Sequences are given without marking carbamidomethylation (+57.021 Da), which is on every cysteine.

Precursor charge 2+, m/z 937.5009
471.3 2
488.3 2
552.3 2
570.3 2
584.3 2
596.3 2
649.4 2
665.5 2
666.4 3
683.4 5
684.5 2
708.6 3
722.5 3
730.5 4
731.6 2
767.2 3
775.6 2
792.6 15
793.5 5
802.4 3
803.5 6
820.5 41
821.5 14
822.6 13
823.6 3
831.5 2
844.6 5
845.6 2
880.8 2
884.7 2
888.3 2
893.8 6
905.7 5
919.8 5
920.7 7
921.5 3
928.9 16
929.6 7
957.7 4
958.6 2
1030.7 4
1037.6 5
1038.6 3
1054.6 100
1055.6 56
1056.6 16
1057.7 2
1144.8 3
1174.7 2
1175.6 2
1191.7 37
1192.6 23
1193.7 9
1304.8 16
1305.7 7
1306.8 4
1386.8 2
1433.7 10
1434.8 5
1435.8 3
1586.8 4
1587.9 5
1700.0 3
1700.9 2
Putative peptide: VNQVELHPLNNQAELR, probability 99%
Modifications: none | Molecular formula: C80H132N26O26 | Calculated mass: 1872.9806 Da | Intensity explained: 77% | Cleavages seen: 11 of 15 | Neutral mass: 1872.987 Da | Cleavage: one end was not made by the enzyme
Peaks accounted for: y4-NH3 471.3; y4 488.3; b5-H2O 552.3; b5 570.3; y10++ 596.3; b6-H2O 665.5; b6-NH3 666.4; b6 683.4; b6 M+1 684.5; y6 730.5; y6 M+1 731.6; y13++ 767.2; a7 792.6; b7-H2O 802.4; b7-NH3 803.5; b7 820.5; b7 M+1 821.5; y7 844.6; y7 M+1 845.6; y8 957.7; y8 M+1 958.6; b9 1030.7; y9-NH3 1037.6; y9-NH3 M+1 1038.6; y9 1054.6; y9 M+1 1055.6; b10 1144.8; y10-NH3 1174.7; y10-NH3 M+1 1175.6; y10 1191.7; y10 M+1 1192.6; y11 1304.8; y11 M+1 1305.7; b12 1386.8; y12 1433.7; y12 M+1 1434.8; b14 1586.8; b14 M+1 1587.9; b15 1700.0; b15 M+1 1700.9

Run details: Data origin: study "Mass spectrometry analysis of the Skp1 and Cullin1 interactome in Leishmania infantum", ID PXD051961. The sample under study is from Leishmania infantum. Proteolysis: trypsin. Instrument: LTQ Orbitrap Velos, CID. Fragment masses are of low resolution, good to about 0.5 m/z.